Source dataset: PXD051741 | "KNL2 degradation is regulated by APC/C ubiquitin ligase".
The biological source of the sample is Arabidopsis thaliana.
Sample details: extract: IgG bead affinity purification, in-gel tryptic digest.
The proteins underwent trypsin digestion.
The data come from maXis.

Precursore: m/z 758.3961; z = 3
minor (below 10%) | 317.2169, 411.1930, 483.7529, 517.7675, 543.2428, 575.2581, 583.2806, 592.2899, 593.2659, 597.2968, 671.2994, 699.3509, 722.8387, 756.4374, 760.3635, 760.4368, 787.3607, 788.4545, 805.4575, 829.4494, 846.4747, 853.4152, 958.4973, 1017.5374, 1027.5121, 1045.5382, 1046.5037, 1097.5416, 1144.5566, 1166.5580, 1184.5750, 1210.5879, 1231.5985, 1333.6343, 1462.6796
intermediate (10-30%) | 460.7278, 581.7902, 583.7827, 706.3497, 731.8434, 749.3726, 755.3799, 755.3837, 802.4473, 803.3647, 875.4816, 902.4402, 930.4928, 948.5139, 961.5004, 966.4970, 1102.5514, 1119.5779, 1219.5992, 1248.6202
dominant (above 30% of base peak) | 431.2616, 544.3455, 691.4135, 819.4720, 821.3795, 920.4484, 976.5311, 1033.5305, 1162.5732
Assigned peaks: y7 (788.4545), y8 +S (875.4816), y9 +T (976.5311), b8 (853.4152), b9 +L (966.4970), b9^2 (483.7529), b10 +M (1097.5416), b11 +S (1184.5750), b11-H2O (1166.5580), b11-H2O^2 (583.7827)
Rank 1: LGRPEENGLMSITSTLQAIDK
Chance of being right: 0.90
PTMs: none; Elemental formula: C96H165N27O34S; Calculated monoisotopic mass: 2272.1733 Da; Error: -3.0 ppm; Measured neutral mass: 2272.166 Da